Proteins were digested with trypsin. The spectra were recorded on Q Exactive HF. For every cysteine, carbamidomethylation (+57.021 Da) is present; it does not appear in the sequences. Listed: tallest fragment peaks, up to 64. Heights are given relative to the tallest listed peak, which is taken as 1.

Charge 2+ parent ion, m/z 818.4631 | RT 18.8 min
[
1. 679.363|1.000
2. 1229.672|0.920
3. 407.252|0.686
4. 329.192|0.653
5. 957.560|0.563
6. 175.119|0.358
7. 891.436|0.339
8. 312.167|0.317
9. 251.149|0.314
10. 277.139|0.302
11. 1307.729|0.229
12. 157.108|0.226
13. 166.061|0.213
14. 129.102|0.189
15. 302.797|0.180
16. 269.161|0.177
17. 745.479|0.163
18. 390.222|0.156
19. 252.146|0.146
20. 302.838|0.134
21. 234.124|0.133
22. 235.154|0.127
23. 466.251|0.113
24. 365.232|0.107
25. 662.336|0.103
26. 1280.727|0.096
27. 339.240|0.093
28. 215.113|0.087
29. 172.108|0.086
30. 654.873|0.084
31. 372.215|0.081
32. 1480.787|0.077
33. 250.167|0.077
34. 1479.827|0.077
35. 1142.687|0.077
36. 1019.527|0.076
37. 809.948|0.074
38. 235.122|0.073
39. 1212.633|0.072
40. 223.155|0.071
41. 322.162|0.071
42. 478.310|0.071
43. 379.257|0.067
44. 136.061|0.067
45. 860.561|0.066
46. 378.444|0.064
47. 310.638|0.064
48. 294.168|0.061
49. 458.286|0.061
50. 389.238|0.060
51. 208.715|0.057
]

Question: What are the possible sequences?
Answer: IHRPLKPDNVHPGR
Estimated confidence: 0.99

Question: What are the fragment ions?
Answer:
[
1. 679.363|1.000 y_6
2. 1229.672|0.920 y_11
3. 407.252|0.686 b_3
4. 329.192|0.653 y_3
5. 957.560|0.563 b_8
6. 175.119|0.358 y_1
7. 891.436|0.339 y_8
8. 312.167|0.317 y_3-NH3
9. 251.149|0.314 b_2
10. 277.139|0.302 n/a
11. 1307.729|0.229 b_11
12. 157.108|0.226 y_1-H2O
13. 166.061|0.213 n/a
14. 129.102|0.189 n/a
15. 302.797|0.180 n/a
16. 269.161|0.177 n/a
17. 745.479|0.163 b_6
18. 390.222|0.156 b_3-NH3
19. 252.146|0.146 n/a
20. 302.838|0.134 n/a
21. 234.124|0.133 n/a
22. 235.154|0.127 n/a
23. 466.251|0.113 y_4
24. 365.232|0.107 n/a
25. 662.336|0.103 y_6-NH3
26. 1280.727|0.096 n/a
27. 339.240|0.093 int PLK
28. 215.113|0.087 y_2-NH3
29. 172.108|0.086 n/a
30. 654.873|0.084 n/a
31. 372.215|0.081 n/a
32. 1480.787|0.077 n/a
33. 250.167|0.077 n/a
34. 1479.827|0.077 n/a
35. 1142.687|0.077 n/a
36. 1019.527|0.076 y_9
37. 809.948|0.074 prec-NH3 2+
38. 235.122|0.073 n/a
39. 1212.633|0.072 y_11-NH3
40. 223.155|0.071 a_2
41. 322.162|0.071 n/a
42. 478.310|0.071 n/a
43. 379.257|0.067 a_3
44. 136.061|0.067 n/a
45. 860.561|0.066 n/a
46. 378.444|0.064 n/a
47. 310.638|0.064 n/a
48. 294.168|0.061 int HR
49. 458.286|0.061 n/a
50. 389.238|0.060 b_3-H2O
51. 208.715|0.057 n/a
]

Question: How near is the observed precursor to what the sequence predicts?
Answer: Computed m/z 818.4631, giving -0.1 ppm error.